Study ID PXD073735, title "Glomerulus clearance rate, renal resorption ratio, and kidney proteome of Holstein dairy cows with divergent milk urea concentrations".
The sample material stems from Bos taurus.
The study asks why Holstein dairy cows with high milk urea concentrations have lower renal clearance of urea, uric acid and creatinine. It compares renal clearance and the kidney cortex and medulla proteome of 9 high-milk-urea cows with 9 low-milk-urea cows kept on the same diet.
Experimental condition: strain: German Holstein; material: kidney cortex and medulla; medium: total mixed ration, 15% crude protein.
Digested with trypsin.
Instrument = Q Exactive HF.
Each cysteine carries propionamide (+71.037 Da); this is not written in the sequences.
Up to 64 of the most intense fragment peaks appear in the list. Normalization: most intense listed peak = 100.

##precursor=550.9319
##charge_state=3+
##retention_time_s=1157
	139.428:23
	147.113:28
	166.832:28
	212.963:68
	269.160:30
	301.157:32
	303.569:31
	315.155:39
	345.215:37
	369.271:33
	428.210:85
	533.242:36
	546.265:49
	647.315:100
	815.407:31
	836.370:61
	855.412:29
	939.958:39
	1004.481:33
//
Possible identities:
1. RLM(+15.99)ETPANEM(+15.99)TPTK (prob. 0.90)
Modified residues: oxidation on M3 and oxidation on M10; Theoretical neutral mass: 1649.7753 Da; Error: -0.9 ppm; Bond coverage: 5 of 13; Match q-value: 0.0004; Protein match: Cytosol aminopeptidase (LAP3, P00727); Protein positions: 201-214; Stretches of unproven order: R1-E4, P6-A7, N8-T11, P12-T13
Identified fragments: 647.315 b5 | 836.370 y7 | 546.265 b4 | 315.155 b5-H2O(2+) | 345.215 y3 | 1004.481 y9 | 815.407 b7 | 147.113 y1